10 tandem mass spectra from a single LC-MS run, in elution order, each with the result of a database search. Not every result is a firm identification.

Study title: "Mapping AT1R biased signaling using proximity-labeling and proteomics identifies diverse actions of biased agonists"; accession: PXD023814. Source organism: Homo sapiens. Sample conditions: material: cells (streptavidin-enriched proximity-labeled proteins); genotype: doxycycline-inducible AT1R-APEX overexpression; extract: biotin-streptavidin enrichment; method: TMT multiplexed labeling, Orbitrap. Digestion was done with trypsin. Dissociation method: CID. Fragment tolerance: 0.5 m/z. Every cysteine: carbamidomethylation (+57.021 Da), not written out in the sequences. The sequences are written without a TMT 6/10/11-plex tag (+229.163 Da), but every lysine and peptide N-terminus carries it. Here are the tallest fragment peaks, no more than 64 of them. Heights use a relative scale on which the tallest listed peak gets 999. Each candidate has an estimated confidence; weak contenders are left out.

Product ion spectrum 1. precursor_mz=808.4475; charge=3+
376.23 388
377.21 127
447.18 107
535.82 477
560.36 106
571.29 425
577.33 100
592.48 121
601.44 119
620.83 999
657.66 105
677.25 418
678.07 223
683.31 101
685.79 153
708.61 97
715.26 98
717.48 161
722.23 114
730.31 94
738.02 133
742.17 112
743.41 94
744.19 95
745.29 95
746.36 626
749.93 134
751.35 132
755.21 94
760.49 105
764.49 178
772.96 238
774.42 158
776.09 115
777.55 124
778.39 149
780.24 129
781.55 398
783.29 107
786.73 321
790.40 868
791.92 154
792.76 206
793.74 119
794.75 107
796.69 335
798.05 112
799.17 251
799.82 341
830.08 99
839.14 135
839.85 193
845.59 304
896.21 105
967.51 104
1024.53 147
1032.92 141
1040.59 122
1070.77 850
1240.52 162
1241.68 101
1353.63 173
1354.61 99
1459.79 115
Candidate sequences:
1) VPEEEEGAAVLPGAVPLCK - probable
Modified residues: only the fixed ones; Calculated monoisotopic mass: 2422.3183 Da; Precursor mass error: +1.0 ppm; Species: Homo sapiens
Peak assignments: 376.23 y1, 377.21 y1 M+1, 535.82 y8++ or b8++, 571.29 b9++, 592.48 y9++, 620.83 b10++, 677.25 b11++ or y11++, 746.36 y4, 790.40 b14++, 839.85 b15++, 845.59 y5, 1024.53 b18++, 1070.77 y8, 1240.52 b10, 1241.68 b10 M+1, 1353.63 b11 or y11

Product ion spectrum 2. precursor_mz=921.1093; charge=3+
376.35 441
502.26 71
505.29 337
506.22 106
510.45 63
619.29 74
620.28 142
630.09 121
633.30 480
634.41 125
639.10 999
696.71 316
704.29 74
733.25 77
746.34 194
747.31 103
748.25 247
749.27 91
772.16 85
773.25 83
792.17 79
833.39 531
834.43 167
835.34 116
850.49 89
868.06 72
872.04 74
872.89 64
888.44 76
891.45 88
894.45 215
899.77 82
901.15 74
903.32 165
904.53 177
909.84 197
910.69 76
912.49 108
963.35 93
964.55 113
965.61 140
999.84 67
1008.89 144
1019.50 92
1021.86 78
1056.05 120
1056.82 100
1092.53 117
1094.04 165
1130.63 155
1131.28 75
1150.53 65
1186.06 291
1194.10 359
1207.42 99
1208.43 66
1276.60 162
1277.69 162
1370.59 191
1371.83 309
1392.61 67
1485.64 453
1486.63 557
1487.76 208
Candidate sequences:
1) EFLESQEDYDPCWSLQEK - confident
Modified residues: only the fixed ones; Calculated monoisotopic mass: 2760.2995 Da; Precursor mass error: +2.4 ppm; Species: Homo sapiens
Peak assignments: 376.35 y1, 505.29 y2, 510.45 y6++, 619.29 b3, 633.30 y3, 634.41 y3 M+1, 639.10 y8++, 696.71 y9++, 746.34 y4, 747.31 y4 M+1, 748.25 b4, 749.27 b4 M+1, 833.39 y5, 834.43 y5 M+1, 872.04 b12++, 899.77 y12++, 1008.89 b14++, 1019.50 y6, 1056.05 b15-H2O++, 1092.53 b7, 1207.42 b8, 1208.43 b8 M+1, 1276.60 y8, 1277.69 y8 M+1, 1370.59 b9, 1485.64 b10

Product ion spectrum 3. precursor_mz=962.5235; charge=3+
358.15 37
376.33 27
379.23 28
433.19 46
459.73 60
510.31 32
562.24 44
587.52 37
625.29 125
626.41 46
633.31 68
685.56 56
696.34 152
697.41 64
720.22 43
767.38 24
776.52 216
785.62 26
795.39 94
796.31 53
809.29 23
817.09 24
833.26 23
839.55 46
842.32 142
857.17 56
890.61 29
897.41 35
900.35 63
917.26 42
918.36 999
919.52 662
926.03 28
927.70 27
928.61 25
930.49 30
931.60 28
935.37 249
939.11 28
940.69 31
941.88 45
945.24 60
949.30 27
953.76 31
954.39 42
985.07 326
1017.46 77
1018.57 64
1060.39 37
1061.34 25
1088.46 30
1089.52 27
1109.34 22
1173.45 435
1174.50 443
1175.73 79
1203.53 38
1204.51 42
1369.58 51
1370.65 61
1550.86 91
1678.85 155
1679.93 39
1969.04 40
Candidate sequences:
1) GSSLQNDEIPVSLIDAVPTSAEGK - confident
Modified residues: only the fixed ones; Calculated monoisotopic mass: 2884.5435 Da; Precursor mass error: +1.8 ppm; Species: Homo sapiens
Peak assignments: 358.15 y1-H2O, 376.33 y1, 459.73 y7++, 562.24 y3, 633.31 y4, 720.22 y5, 776.52 b13-H2O++, 842.32 b14++, 857.17 y15++, 900.35 y7-H2O, 918.36 y7, 919.52 y7 M+1, 926.03 b16-H2O++, 935.37 b16++, 1017.46 y8, 1060.39 b8, 1061.34 b8 M+1, 1088.46 y9, 1173.45 b9, 1203.53 y10, 1369.58 b11

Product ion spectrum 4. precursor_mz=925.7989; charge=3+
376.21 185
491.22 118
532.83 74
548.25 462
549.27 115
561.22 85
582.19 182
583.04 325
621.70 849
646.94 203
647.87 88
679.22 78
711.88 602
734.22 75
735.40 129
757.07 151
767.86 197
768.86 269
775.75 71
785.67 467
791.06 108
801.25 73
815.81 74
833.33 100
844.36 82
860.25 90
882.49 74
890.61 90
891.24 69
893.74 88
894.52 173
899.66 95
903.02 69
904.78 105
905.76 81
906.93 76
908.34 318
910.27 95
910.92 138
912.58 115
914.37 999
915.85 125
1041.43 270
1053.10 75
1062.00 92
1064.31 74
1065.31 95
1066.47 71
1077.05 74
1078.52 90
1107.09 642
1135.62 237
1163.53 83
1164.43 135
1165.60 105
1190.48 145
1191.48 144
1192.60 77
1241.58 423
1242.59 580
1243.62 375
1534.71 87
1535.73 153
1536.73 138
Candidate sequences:
1) WM(ox)EVCLVEELPPTTELEEGLR - probable
Modified residues: oxidation on M2; Calculated monoisotopic mass: 2774.3710 Da; Precursor mass error: +1.4 ppm; Species: Homo sapiens
Peak assignments: 532.83 b6++, 621.70 y11++, 646.94 b8++, 767.86 b10++, 915.85 b13++, 1064.31 b6, 1107.09 y19++, 1135.62 a7, 1163.53 b7, 1241.58 y11, 1534.71 b10

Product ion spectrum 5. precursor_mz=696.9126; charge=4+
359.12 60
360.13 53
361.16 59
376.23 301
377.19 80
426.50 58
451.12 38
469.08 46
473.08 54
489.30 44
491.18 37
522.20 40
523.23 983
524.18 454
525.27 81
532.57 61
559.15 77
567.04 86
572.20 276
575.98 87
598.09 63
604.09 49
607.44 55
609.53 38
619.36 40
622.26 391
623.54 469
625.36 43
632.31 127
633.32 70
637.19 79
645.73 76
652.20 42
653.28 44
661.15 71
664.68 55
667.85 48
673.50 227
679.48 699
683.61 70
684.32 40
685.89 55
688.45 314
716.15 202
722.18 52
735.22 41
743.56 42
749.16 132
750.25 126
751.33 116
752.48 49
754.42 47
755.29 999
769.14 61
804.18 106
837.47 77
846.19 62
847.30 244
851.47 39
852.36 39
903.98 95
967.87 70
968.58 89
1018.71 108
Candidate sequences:
1) FLIIPLHSLMPTVNQTQVFK - confident
Modified residues: only the fixed ones; Calculated monoisotopic mass: 2783.6178 Da; Precursor mass error: +1.3 ppm; Species: Homo sapiens
Peak assignments: 376.23 y1, 523.23 y2, 524.18 y2 M+1, 575.98 b8++, 622.26 y3, 632.31 b9++, 716.15 b4, 851.47 y5, 903.98 b14++

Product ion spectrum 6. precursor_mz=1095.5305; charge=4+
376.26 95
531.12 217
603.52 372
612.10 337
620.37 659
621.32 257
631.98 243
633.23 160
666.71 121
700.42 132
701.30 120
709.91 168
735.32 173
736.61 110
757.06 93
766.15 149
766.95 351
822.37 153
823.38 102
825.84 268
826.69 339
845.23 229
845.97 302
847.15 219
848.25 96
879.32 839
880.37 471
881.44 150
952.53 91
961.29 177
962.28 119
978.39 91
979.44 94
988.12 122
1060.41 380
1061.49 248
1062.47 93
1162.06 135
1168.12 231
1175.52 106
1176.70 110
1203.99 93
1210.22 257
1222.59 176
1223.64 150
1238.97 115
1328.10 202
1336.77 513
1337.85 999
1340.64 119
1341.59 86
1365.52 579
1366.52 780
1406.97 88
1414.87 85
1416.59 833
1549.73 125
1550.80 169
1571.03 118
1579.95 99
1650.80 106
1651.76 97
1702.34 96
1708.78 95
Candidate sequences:
1) EEDPFNVDSSSLTGPVADTNLDFFQSDPFVGSDPFK - confident
Modified residues: only the fixed ones; Calculated monoisotopic mass: 4378.0847 Da; Precursor mass error: +1.9 ppm; Species: Homo sapiens
Peak assignments: 376.26 y1, 612.10 y9++, 620.37 y3, 621.32 y3 M+1, 700.42 b4, 735.32 y4, 822.37 y5, 823.38 y5 M+1, 879.32 y6, 880.37 y6 M+1, 952.53 b16++, 961.29 b6, 962.28 b6 M+1, 978.39 y7, 1060.41 b7, 1061.49 b7 M+1, 1175.52 b8, 1222.59 y9, 1223.64 y9 M+1, 1238.97 y20++, 1336.77 y22++, 1337.85 y10, 1340.64 b23++, 1365.52 y23++, 1549.73 b12, 1650.80 b13, 1651.76 b13 M+1

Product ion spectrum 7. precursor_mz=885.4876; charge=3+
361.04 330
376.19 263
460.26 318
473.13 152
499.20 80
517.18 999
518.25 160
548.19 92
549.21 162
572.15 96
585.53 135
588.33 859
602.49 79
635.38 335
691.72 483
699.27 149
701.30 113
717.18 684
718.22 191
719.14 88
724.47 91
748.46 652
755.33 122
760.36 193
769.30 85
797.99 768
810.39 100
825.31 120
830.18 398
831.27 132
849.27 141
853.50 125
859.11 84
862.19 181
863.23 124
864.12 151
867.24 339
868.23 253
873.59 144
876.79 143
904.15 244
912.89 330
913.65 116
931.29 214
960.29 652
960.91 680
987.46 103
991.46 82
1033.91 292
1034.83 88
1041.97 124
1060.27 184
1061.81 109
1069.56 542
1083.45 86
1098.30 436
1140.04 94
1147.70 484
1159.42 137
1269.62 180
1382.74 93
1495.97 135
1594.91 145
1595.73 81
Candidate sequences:
1) LDVLEGENAVLLVETLEAGVEGR - confident
Modified residues: only the fixed ones; Calculated monoisotopic mass: 2653.4377 Da; Precursor mass error: +1.2 ppm; Species: Homo sapiens
Peak assignments: 361.04 y3, 460.26 y4, 499.20 y5-H2O, 517.18 y5, 518.25 y5 M+1, 588.33 y6, 635.38 b10++, 691.72 b11++, 699.27 y7-H2O, 717.18 y7, 718.22 y7 M+1, 748.46 b12++, 769.30 y15-H2O++, 797.99 b13++, 830.18 y8, 831.27 y8 M+1, 853.50 b14-H2O++, 904.15 b15-H2O++, 912.89 b15++, 931.29 y9, 960.29 b16-H2O++, 1033.91 b17++, 1060.27 y10, 1069.56 b18++, 1098.30 b19++, 1147.70 b20++, 1159.42 y11, 1269.62 b10, 1382.74 b11, 1594.91 b13, 1595.73 b13 M+1

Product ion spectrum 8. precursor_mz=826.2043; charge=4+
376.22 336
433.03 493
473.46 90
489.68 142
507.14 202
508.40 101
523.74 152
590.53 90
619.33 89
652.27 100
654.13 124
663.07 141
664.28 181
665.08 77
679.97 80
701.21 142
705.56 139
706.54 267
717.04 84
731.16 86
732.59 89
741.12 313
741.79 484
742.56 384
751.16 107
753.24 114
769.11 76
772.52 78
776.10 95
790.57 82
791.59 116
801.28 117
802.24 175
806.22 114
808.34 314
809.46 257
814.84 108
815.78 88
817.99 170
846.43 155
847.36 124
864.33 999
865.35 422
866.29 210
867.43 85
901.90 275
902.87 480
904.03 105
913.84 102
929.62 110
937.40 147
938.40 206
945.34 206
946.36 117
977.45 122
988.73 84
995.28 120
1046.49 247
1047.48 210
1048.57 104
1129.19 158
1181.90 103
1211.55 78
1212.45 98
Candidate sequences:
1) FLWGIVTPLATAFGTSSSSATLPLM(ox)MK - likely
2) FLWGIVTPLATAFGTSSSSATLPLMM(ox)K - unlikely
The site of the modification is ambiguous.
Species: Homo sapiens
Peak assignments, assuming the first: 376.22 y1, 507.14 y2, 654.13 y3, 814.84 b13-H2O++, 846.43 b5, 864.33 y5, 865.35 y5 M+1, 901.90 y15++, 902.87 b15++, 937.40 y16++ or b16-H2O++, 977.45 y6, 1046.49 b7

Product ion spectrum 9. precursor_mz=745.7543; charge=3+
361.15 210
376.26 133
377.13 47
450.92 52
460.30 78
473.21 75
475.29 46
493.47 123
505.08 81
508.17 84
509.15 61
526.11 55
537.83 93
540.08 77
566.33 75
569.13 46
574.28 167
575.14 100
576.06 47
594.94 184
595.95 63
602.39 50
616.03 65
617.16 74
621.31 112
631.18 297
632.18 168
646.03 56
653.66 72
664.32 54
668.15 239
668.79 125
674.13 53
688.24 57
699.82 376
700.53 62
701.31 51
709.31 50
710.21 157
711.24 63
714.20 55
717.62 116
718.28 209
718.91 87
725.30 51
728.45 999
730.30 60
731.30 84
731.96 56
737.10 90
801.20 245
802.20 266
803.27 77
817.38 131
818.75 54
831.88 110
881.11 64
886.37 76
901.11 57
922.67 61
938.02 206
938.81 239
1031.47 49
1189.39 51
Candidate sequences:
1) IDFVLSVAGGFVGLGNVWR - probable
Modified residues: only the fixed ones; Calculated monoisotopic mass: 2234.2415 Da; Precursor mass error: -0.2 ppm; Species: Homo sapiens
Peak assignments: 361.15 y2, 460.30 y3, 537.83 b8++, 566.33 b9++, 574.28 y4, 594.94 b10++, 631.18 y5, 668.15 b11++, 710.21 y14++, 718.28 b12++, 801.20 y7, 817.38 b5, 831.88 b15++, 886.37 b6-H2O, 938.02 b17++ or y18-H2O++

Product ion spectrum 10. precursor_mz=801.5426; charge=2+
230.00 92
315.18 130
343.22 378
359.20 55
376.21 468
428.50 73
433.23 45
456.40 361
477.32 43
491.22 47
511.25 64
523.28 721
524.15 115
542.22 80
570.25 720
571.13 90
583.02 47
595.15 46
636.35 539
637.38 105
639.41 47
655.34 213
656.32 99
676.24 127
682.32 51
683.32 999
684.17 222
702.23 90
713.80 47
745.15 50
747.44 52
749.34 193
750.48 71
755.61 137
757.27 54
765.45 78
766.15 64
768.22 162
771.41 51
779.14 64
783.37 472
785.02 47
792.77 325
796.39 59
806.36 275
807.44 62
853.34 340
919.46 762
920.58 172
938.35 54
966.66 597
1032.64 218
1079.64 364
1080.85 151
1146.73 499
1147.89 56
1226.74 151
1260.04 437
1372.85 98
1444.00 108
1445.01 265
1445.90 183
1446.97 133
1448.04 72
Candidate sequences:
1) LLNILGLIFK - confident
Modified residues: only the fixed ones; Calculated monoisotopic mass: 1601.0686 Da; Precursor mass error: +1.3 ppm; Species: Homo sapiens
Peak assignments: 315.18 a1, 343.22 b1, 359.20 y1-NH3, 376.21 y1, 456.40 b2, 523.28 y2, 524.15 y2 M+1, 542.22 a3, 570.25 b3, 571.13 b3 M+1, 636.35 y3, 637.38 y3 M+1, 655.34 a4, 683.32 b4, 684.17 b4 M+1, 749.34 y4, 750.48 y4 M+1, 792.77 precursor-H2O++, 796.39 b5, 806.36 y5, 807.44 y5 M+1, 853.34 b6, 919.46 y6, 920.58 y6 M+1, 966.66 b7, 1032.64 y7, 1079.64 b8, 1146.73 y8, 1147.89 y8 M+1, 1226.74 b9, 1260.04 y9